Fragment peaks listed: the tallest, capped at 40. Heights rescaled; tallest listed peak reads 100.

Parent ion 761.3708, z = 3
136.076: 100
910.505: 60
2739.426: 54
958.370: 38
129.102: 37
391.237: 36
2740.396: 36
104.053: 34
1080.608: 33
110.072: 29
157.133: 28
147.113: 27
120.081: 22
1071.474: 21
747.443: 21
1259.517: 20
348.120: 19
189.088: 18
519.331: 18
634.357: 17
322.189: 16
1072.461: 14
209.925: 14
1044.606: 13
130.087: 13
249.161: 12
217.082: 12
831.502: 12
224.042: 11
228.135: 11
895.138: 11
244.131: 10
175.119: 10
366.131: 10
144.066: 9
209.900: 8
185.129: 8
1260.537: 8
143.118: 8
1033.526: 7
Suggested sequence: DTMTGHWEIMGLYIDKPFK, confident
Modified residues: none
Calculated monoisotopic mass: 2281.0911 Da
Matched intensity: 67%
Bonds covered: 12 of 18
Protein's organism: Bacillus subtilis
Measured neutral mass: 2281.091 Da
Peaks accounted for:
147.11 → y1+
391.24 → y3+
519.33 → y4+
634.36 → y5+
747.44 → y6+
910.51 → y7+
1080.61 → y9+
1033.53 → y17++
217.08 → b2+
348.12 → b3+
958.37 → b8+
1071.47 → b9+
1259.52 → b11+
129.10 → y1-H2O+
130.09 → y1-NH3+
189.09 → a2+
244.13 → internal DK
104.05 → immonium M
110.07 → immonium H
120.08 → immonium F
136.08 → immonium Y

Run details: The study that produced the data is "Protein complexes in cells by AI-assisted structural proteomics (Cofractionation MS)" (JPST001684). This one is from Bacillus subtilis subsp. subtilis str. 168. The sample: strain: 168. Proteins were proteolysed with trypsin. Measured on Q Exactive.